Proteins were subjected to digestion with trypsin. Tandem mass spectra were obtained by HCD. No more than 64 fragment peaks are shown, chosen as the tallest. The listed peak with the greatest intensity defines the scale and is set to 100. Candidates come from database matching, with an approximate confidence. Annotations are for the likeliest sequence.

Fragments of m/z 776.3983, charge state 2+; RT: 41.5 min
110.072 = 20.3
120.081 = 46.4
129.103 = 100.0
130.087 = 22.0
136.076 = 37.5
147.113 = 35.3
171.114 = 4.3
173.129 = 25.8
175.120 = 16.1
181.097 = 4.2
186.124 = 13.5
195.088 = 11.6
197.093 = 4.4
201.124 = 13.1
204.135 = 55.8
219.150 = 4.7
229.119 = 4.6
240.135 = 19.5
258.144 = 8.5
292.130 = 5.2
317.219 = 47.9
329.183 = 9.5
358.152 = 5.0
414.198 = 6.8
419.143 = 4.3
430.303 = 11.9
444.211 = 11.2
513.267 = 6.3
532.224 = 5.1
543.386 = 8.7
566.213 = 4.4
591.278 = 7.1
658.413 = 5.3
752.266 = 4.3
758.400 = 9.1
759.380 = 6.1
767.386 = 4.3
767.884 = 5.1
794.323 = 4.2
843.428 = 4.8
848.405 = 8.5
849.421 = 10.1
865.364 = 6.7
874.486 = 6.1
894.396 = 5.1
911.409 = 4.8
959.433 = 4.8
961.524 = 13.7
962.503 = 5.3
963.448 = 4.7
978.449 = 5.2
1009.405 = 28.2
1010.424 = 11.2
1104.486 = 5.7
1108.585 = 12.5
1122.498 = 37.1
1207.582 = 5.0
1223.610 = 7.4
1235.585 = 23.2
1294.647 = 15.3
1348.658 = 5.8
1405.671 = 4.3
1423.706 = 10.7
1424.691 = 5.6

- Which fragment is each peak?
  120.081 F immonium, 129.103 y1-H2O, 130.087 y1-NH3, 147.113 y1, 171.114 internal-LG, 186.124 y2-H2O, 201.124 internal-DL-CO, 204.135 y2, 229.119 internal-DL, 240.135 b2-H2O, 258.144 b2, 317.219 y3, 329.183 b3, 419.143 internal-STDD, 430.303 y4, 444.211 b4, 543.386 y5, 591.278 b5, 658.413 y6, 767.386 p-H2O^2, 767.884 p-NH3^2, 874.486 y8, 894.396 b8, 961.524 y9, 1009.405 b9, 1104.486 b10-H2O, 1108.585 y10, 1122.498 b10, 1207.582 a11, 1223.610 y11, 1235.585 b11, 1294.647 y12, 1348.658 b12, 1405.671 b13, 1423.706 y13

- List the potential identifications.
  #1 KEADFSTDDLILGK (0.99)